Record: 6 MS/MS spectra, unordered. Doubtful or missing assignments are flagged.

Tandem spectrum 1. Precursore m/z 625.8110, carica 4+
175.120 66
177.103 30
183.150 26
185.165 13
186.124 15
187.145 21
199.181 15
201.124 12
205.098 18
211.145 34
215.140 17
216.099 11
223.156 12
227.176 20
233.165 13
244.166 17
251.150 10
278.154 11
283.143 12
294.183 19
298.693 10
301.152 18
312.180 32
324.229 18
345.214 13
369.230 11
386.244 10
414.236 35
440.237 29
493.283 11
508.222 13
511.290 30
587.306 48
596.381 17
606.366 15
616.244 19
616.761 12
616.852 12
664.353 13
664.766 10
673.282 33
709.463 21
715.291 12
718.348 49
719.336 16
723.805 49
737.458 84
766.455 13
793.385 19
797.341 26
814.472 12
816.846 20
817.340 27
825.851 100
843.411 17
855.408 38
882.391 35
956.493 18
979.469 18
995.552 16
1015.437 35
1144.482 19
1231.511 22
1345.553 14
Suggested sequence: GKDIPLIIGFTNSEC[+57.0215]HMFQHR [secure]
Modifications: carbamidomethylation on C15
Protein: Carboxylic ester hydrolase (JHE, Q8WSJ5)
Peak annotations: y13++ (825.851) | b7 (737.458) | y1 (175.120) | y11++ (723.805) | y5 (718.348) | y4 (587.306) | y6 (855.408) | y7 (1015.437) | b4 (414.236) | y14++ (882.391) | internal-IP (211.145) | y10++ (673.282) | y2 (312.180) | internal-GF-CO (177.103) | b5 (511.290) | y3 (440.237) | y13-NH3++ (817.340) | internal-IP-CO (183.150) | y12++ (797.341) | y9 (1231.511) | a7 (709.463) | internal-LI (227.176) | y13-H2O++ (816.846) | y8 (1144.482) | b3 (301.152) | internal-GF (205.098) | internal-IPL (324.229) | internal-LI-CO (199.181) | b2 (186.124) | b6-H2O (606.366) | y10 (1345.553) | y7++ (508.222) | y11-NH3++ (715.291) | b3-H2O (283.143) | internal-TN (216.099) | b5-H2O (493.283) | b7++ (369.230) | y10-NH3++ (664.766) | a4 (386.244)

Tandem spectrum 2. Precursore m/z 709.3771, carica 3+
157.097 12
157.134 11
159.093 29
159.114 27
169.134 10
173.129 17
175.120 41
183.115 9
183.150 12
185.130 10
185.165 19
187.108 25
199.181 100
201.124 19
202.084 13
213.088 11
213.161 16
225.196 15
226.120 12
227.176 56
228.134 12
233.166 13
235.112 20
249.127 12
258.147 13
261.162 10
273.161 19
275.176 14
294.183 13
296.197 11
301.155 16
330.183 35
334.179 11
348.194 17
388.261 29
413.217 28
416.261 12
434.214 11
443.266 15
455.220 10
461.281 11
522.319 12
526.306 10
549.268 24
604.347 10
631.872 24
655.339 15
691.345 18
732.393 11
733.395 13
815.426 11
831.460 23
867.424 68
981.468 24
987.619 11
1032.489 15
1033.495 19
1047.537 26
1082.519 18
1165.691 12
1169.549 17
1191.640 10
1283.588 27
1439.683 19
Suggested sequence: ILFSILGVNSTNPDEIHEK [uncertain]; alternatively LLFSILGVNSTNPDEIHEK [uncertain]
Peak annotations for the first candidate: a2 (199.181) | y7 (867.424) | b2 (227.176) | internal-LFS-H2O (330.183) | y3 (413.217) | y11 (1283.588) | y8 (981.468) | y13 (1439.683) | y9 (1082.519) | y10 (1169.549) | internal-LFS (348.194) | y5 (655.339) | b4-H2O (443.266) | y2-H2O (258.147) | y7++ (434.214) | b4 (461.281) | y4 (526.306)

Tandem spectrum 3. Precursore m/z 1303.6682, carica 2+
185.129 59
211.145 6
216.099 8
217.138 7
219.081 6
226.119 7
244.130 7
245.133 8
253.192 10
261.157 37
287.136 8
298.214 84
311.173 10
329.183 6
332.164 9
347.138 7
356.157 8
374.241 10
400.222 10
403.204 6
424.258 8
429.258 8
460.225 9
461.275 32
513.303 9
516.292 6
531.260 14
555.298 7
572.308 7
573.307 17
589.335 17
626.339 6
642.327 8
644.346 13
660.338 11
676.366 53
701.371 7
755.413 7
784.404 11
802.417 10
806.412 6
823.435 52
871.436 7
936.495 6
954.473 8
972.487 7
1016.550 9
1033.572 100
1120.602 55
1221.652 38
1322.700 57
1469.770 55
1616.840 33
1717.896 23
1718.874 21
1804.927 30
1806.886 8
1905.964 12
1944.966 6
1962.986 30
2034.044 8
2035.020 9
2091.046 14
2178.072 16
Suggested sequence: AILMSGAGTSTFFTTSPIFSQSINK [secure]
Modifications: none
Protein: Carboxylic ester hydrolase (JHE, Q8WSJ5)
Peak annotations: y9 (1033.572) | b3 (298.214) | b2 (185.129) | y12 (1322.700) | y10 (1120.602) | y13 (1469.770) | y6 (676.366) | y7 (823.435) | y11 (1221.652) | y2 (261.157) | y14 (1616.840) | y4 (461.275) | y18 (1962.986) | y16 (1804.927) | y15 (1717.896) | y5 (589.335) | b6 (573.307) | y21 (2178.072) | y20 (2091.046) | b7 (644.346) | y17 (1905.964) | b9-H2O (784.404) | internal-PIFSQS (660.338) | y3 (374.241) | internal-QSI-H2O (311.173) | b9 (802.417) | internal-LMS (332.164) | y9-NH3 (1016.550) | internal-SQ (216.099) | b4 (429.258) | internal-LM (245.133) | internal-GAGT (287.136) | y2-NH3 (244.130) | y5-NH3 (572.308) | b8 (701.371) | internal-LM-CO (217.138) | internal-MSGA (347.138) | b6-H2O (555.298) | b10-H2O (871.436) | b11-H2O (972.487) | internal-PI (211.145) | internal-QSI (329.183) | b7-H2O (626.339) | b5 (516.292) | y7-NH3 (806.412) | internal-MS (219.081) | y18-H2O (1944.966)

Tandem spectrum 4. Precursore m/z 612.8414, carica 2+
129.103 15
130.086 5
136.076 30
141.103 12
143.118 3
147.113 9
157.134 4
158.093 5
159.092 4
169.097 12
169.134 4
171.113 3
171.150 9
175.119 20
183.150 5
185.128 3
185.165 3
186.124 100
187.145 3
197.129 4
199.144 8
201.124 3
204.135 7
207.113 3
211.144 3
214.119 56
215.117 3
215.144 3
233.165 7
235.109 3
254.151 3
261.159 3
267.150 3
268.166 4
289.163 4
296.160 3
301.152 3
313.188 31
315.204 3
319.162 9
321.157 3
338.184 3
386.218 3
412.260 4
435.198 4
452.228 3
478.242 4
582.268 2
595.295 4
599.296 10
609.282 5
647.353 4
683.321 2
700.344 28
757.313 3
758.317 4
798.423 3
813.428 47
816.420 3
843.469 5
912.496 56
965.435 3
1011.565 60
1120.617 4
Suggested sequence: NVVVITFNYR [secure]
Modifications: none
Protein: Carboxylic ester hydrolase (JHE, Q8WSJ5)
Peak annotations: a2 (186.124) | y8 (1011.565) | b2 (214.119) | y7 (912.496) | y6 (813.428) | b3 (313.188) | imm. Y (136.076) | y5 (700.344) | y1 (175.119) | y4 (599.296) | internal-VV-CO (171.150) | internal-VV (199.144) | y1-NH3 (158.093) | b4 (412.260) | y3-NH3 (435.198) | y2-NH3 (321.157) | y3 (452.228) | b3-NH3 (296.160) | y2 (338.184) | y5-NH3 (683.321) | y4-NH3 (582.268)

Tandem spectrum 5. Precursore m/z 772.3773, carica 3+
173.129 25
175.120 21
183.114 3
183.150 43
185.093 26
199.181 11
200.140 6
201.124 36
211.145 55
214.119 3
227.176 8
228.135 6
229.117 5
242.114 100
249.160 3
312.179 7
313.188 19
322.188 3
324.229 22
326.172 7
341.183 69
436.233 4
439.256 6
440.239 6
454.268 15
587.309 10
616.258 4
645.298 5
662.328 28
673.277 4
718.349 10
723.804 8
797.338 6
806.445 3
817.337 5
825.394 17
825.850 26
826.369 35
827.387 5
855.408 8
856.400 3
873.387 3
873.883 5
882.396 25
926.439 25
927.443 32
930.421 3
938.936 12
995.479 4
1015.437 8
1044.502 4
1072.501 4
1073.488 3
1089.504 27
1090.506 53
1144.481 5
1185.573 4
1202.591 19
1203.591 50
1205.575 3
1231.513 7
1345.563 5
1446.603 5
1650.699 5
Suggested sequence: DIPLIIGFTNSEC[+57.0215]HMFQHR [secure]
Modifications: carbamidomethylation on C13
Protein: Carboxylic ester hydrolase (JHE, Q8WSJ5)
Peak annotations: a2 (201.124) | y13++ (825.850) | y14++ (882.396) | internal-IPL (324.229) | y1 (175.120) | y15++ (938.936) | y4 (587.309) | y5 (718.349) | y7 (1015.437) | y6 (855.408) | y11++ (723.804) | b3 (326.172) | y2 (312.179) | y9 (1231.513) | y12++ (797.338) | y3 (440.239) | b4 (439.256) | y8 (1144.481) | y10 (1345.563) | y14-NH3++ (873.883) | y13-NH3++ (817.337) | b2 (229.117) | y13 (1650.699) | y11 (1446.603) | y16++ (995.479) | y9++ (616.258) | y10++ (673.277) | y14-H2O++ (873.387) | b15-NH3++ (856.400) | y15-NH3++ (930.421)

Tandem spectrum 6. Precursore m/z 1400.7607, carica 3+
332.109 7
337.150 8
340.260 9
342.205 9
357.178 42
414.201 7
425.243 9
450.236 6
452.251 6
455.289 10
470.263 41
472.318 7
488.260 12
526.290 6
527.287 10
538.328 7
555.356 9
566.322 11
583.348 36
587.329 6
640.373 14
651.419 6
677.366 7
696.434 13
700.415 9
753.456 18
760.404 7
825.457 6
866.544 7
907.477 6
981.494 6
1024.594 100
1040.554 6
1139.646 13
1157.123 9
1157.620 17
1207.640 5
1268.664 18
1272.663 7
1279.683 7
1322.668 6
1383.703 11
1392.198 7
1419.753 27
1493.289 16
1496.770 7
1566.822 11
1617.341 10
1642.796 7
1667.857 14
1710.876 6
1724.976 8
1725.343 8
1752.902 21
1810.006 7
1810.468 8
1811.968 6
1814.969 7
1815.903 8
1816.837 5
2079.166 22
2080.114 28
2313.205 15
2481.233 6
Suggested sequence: ILIDQIGLTTFFPVVETPHPGITTILDEDPNILVQQGR [secure]
Modifications: none
Protein: Carboxylic ester hydrolase (JHE, Q8WSJ5)
Peak annotations: y9 (1024.594) | internal-IDQ (357.178) | internal-LIDQ (470.263) | b5 (583.348) | y26++ (1419.753) | y32++ (1752.902) | b7 (753.456) | y11 (1268.664) | y21++ 13C (1157.620) | y27++ (1493.289) | y21 (2313.205) | y30++ (1667.857) | b6 (696.434) | y4 (488.260) | y12 (1383.703) | y28++ (1566.822) | b5-NH3 (566.322) | y29++ (1617.341) | b4 (455.289) | internal-PVVE (425.243) | y21++ (1157.123) | y6 (700.415) | b3 (340.260) | a5 (555.356) | internal-LID (342.205) | b8 (866.544) | y13 (1496.770) | internal-DQIG (414.201) | y5 (587.329) | y15 (1710.876) | internal-PVVET (526.290) | y16 (1811.968) | y22++ (1207.640)

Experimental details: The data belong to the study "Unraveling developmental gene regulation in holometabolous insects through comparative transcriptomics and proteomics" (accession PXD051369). The sample material stems from Bombyx mori. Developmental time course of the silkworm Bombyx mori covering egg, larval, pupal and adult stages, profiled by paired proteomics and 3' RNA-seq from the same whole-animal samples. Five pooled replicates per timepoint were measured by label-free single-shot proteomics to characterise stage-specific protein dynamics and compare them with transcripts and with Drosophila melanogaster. Experimental condition: material: whole animal; time: pupa, day 3 post-pupation; stage: pupa. The enzyme used for digestion was trypsin. The measurements used Orbitrap Exploris 480 as the mass spectrometer and HCD for fragmentation.